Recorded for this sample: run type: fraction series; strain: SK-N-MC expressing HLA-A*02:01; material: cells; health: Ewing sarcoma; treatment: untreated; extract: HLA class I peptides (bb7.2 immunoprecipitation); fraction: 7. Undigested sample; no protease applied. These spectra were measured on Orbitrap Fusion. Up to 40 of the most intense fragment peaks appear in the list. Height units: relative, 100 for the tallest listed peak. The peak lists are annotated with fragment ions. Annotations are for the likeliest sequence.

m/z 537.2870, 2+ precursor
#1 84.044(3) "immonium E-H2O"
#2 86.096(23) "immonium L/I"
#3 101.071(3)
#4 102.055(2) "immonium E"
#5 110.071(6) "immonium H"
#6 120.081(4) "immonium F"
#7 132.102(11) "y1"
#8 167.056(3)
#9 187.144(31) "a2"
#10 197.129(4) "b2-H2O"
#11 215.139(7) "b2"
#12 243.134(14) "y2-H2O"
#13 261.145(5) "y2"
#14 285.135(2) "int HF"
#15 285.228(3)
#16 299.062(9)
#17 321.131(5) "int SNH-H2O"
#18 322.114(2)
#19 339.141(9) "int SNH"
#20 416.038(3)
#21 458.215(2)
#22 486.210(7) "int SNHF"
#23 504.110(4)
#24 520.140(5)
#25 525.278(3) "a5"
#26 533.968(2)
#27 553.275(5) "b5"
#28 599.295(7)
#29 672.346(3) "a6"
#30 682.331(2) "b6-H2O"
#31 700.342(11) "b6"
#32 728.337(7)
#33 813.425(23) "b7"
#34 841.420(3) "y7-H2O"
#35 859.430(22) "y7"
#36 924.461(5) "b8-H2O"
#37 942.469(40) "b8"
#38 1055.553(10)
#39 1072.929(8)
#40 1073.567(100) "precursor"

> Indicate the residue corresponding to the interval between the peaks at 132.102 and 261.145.
Between the peaks lies a gap of 129.043, matching glutamate (E), for which the residue mass is 129.043.

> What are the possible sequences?
TLSNHFIEL (near certain)

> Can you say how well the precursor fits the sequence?
Expected m/z 537.2849; deviation +3.9 ppm.

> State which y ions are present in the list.
y1, y2 and y7.